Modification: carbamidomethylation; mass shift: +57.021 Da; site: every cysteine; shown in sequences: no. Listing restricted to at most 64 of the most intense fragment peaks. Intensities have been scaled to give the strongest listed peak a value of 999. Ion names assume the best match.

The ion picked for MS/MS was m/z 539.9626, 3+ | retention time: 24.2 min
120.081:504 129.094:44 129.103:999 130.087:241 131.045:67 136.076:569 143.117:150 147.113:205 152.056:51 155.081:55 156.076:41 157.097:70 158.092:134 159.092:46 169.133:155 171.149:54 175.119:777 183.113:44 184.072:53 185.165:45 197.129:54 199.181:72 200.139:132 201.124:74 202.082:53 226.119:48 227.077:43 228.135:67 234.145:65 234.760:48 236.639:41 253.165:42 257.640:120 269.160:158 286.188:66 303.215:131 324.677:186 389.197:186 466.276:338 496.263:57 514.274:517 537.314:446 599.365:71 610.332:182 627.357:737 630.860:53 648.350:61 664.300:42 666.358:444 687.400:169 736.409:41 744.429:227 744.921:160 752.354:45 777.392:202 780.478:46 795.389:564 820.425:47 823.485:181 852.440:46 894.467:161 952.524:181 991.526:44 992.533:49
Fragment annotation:
175.12	y1 +R
303.22	y2 +K
466.28	y3 +Y
537.31	y4 +A
269.16	y4^2
666.36	y5 +E
795.39	y6 +E
894.47	y7 +V
991.53	y8 +P
496.26	y8^2
630.86	y10^2 +RL
687.40	y11^2 +L
744.43	y12^2 +N
131.05	b1 +[+43.0058]-S
514.27	b4 +NLR
257.64	b4^2
627.36	b5 +L
823.49	b7 +PV
952.52	b8 +E
158.09	y1-NH3
286.19	y2-NH3
648.35	y5-H2O
324.68	y5-H2O^2
777.39	y6-H2O
389.20	y6-H2O^2
227.08	b2-H2O
610.33	b5-NH3
599.37	a5
169.13	int(PV-CO)
197.13	int(PV)
200.14	int(NL-CO)
228.14	int(NL)
136.08	immonium Y
992.53	y8+i
First choice: [+43.0058]-SNLRLPVEEAYKR
Assignment confidence: 0.99
Mods: carbamylation on the N-terminus
Elemental formula: C70H116N22O22
Intensity explained: 68%
Cleavages seen: 12 of 12
From protein: Desmoplakin (DSP, P15924)
Organism: Homo sapiens
Residues whose order the peaks leave open: none

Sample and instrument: Source organism: Homo sapiens. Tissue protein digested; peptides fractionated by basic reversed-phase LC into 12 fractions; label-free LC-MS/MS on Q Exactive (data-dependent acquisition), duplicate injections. The sample: material: lung tissue; clinical group: lung squamous cell carcinoma tumor; method: label-free LC-MS/MS, Q Exactive, basic reversed-phase fractionation; fraction: bRPLC fraction 06. Acquired with HCD fragmentation.